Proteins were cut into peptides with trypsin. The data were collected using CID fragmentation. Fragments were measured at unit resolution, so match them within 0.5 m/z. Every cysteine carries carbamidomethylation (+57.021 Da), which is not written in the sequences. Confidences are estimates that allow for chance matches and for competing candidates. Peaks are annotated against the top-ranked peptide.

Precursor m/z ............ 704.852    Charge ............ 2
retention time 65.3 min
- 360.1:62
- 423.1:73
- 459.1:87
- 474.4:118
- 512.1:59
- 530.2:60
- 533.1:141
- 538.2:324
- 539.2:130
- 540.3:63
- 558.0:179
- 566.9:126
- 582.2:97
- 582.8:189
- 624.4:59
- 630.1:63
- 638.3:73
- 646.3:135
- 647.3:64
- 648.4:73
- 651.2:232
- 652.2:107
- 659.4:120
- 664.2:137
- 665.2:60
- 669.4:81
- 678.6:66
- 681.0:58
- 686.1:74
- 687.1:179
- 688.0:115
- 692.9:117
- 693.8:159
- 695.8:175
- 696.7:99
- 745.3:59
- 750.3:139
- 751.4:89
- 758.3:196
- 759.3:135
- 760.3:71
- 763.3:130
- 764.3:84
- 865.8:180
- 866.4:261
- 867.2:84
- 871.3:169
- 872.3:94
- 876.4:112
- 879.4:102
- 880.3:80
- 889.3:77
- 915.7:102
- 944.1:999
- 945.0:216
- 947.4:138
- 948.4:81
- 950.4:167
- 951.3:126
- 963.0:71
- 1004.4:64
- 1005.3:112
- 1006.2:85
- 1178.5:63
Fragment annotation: 423.1 = y3, 538.2 = y4, 651.2 = y5, 750.3 = y6, 1178.5 = y10, 360.1 = b3, 659.4 = b6, 758.3 = b7, 871.3 = b8, 695.8 = precursor-H2O++, 539.2 = y4 isotope, 652.2 = y5 isotope, 872.3 = b8 isotope
Possible sequences:
* TEEIADVLDTFR (confident, 99%)
Chemical formula: C61H97N15O23; Cleavages seen: 6 of 11; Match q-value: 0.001; Neutral mass: 1407.689 Da; Residues the ladder does not order: T1-E2, I4-D6, T10-R12